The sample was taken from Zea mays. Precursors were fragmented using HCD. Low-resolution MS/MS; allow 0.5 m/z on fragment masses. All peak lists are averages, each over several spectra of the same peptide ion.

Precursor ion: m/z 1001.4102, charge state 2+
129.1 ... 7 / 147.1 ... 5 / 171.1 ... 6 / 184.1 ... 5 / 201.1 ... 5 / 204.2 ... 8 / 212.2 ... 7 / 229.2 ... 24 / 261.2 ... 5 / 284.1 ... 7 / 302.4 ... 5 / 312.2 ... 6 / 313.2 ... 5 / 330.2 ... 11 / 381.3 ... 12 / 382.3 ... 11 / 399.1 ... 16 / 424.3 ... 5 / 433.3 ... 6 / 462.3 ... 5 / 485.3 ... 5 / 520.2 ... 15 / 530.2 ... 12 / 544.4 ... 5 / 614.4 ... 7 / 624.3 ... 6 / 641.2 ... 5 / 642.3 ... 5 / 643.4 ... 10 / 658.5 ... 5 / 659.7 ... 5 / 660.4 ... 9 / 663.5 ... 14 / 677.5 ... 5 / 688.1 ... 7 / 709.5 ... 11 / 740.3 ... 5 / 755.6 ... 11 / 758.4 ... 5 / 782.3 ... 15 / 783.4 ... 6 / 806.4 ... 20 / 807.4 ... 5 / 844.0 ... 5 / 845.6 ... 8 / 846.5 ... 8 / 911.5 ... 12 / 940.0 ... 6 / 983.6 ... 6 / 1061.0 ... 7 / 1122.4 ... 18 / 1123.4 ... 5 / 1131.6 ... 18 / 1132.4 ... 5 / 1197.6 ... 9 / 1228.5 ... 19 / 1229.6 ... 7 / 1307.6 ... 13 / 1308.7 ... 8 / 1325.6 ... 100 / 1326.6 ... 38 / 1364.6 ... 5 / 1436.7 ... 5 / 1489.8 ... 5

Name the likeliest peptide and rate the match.
1) NNTSMEPPGYEFDSNDGK (prob. 99%)

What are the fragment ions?
129.1 y1-18, 147.1 y1, 201.1 a2, 204.2 y2, 212.2 b2-17, 229.2 b2, 312.2 b3-18, 330.2 b3, 399.1 b4-18, 433.3 y4, 520.2 y5, 530.2 b5-18, 663.5 y12^2, 782.3 y7, 783.4 y7 M+1, 911.5 y8, 1131.6 y10, 1132.4 y10 M+1, 1228.5 y11, 1229.6 y11 M+1, 1307.6 y12-18, 1308.7 y12-18 M+1, 1325.6 y12, 1326.6 y12 M+1, 1436.7 y13-18

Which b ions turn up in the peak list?
b2 and b3.